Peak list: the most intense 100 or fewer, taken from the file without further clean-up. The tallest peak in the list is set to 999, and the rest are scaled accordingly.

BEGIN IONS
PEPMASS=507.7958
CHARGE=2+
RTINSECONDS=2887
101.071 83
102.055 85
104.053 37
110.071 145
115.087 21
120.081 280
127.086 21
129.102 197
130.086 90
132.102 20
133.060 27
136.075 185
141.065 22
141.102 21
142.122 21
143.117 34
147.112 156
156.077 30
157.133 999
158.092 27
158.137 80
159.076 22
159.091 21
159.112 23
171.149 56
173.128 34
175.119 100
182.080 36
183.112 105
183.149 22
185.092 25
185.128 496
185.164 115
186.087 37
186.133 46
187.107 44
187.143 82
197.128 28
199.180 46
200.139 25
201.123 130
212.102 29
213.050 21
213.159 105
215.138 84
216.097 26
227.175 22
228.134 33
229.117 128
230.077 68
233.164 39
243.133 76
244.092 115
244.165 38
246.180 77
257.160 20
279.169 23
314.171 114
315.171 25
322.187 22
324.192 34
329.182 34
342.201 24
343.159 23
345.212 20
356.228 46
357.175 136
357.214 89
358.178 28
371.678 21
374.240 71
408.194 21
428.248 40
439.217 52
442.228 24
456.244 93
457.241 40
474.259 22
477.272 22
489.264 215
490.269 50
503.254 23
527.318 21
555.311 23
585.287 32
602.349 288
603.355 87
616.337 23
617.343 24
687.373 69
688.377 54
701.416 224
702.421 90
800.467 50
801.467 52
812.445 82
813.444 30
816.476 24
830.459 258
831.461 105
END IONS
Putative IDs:
* ALEVLDQVK [confident, 99%]
Elemental formula: C45H79N11O15 | Precursor mass error: +1.3 ppm | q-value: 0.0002 | Taxon: Drosophila melanogaster | Neutral mass: 1013.577 Da
Ion assignments: [(147.112, "y1"), (246.180, "y2"), (374.240, "y3"), (489.264, "y4"), (602.349, "y5"), (701.416, "y6"), (830.459, "y7"), (185.128, "b2"), (314.171, "b3"), (129.102, "y1-H2O"), (130.086, "y1-NH3"), (356.228, "y3-H2O"), (357.214, "y3-NH3"), (812.445, "y7-H2O"), (157.133, "a2"), (185.164, "internal VL-CO"), (200.139, "internal QV-CO"), (201.123, "internal EV-CO"), (213.159, "internal VL"), (215.138, "internal LE-CO"), (216.097, "internal DQ-CO"), (228.134, "internal QV"), (229.117, "internal EV"), (243.133, "internal LE"), (244.092, "internal DQ"), (324.192, "internal LEV-H2O"), (342.201, "internal LEV"), (343.159, "internal DQV"), (357.175, "internal LDQ"), (456.244, "internal VLDQ"), (101.071, "imm(Q)"), (102.055, "imm(E)"), (158.137, "a2 isotope"), (186.133, "b2 isotope"), (315.171, "b3 isotope"), (358.178, "internal LDQ isotope"), (490.269, "y4 isotope"), (603.355, "y5 isotope"), (702.421, "y6 isotope"), (813.444, "y7-H2O isotope"), (831.461, "y7 isotope")]

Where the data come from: Species: Drosophila melanogaster. The sample was digested using trypsin. Run on Q Exactive, fragmented with HCD.